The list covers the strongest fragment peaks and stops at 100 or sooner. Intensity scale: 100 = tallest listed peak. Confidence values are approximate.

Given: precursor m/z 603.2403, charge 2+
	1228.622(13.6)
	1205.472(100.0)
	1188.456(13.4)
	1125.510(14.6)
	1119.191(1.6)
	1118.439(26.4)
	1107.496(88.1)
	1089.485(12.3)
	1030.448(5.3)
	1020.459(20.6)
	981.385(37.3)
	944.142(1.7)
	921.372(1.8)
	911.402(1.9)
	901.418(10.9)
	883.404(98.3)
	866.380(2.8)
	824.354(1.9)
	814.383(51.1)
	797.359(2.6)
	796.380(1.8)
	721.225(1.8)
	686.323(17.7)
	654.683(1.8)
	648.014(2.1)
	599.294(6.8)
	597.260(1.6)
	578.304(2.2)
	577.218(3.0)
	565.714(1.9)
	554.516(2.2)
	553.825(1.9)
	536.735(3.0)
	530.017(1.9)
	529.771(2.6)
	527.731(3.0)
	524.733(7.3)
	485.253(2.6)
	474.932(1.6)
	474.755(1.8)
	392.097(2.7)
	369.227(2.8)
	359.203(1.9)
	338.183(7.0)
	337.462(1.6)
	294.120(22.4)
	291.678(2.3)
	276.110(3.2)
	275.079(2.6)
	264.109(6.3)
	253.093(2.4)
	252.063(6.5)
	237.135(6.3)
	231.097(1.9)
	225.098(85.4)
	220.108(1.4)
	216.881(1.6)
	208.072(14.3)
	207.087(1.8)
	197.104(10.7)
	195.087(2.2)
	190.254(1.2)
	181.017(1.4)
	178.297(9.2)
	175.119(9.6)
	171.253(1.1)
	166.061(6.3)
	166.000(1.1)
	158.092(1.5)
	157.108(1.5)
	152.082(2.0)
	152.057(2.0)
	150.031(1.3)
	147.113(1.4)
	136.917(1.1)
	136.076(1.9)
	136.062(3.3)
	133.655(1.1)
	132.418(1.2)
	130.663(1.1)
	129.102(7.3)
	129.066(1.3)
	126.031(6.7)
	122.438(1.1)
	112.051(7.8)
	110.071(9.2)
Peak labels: 175.119 y1 | 338.183 y2 | 485.253 y3 | 599.294 y4 | 686.323 y5 | 814.383 y6 | 981.385 y7 | 1118.439 y8 | 225.098 b2 | 392.097 b3 | 721.225 b6 | 157.108 y1-H2O | 158.092 y1-NH3 | 796.380 y6-H2O | 797.359 y6-NH3 | 883.404 y7-H3PO4 | 1020.459 y8-H3PO4 | 207.087 b2-H2O | 294.120 b3-H3PO4 | 197.104 a2 | 1205.472 prec | 110.071 immonium H | 136.076 immonium Y
Matches:
#1 SHS[Phospho]QSNFYR, 99%
PTMs: phosphorylation on S3 | Calculated monoisotopic mass: 1204.4663 Da | Error: -0.2 ppm | Intensity explained: 62% | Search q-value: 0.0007 | Protein match: Cold shock domain-containing protein E1 (A0A913X5J5) | Location: 41-49 | Species: Exaiptasia diaphana

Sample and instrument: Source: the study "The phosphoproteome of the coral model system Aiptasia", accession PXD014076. Biological source: Exaiptasia diaphana. Cleaved with trypsin. The peak lists were processed by MaxQuant, which moves fragments of known charge to their 1+ m/z.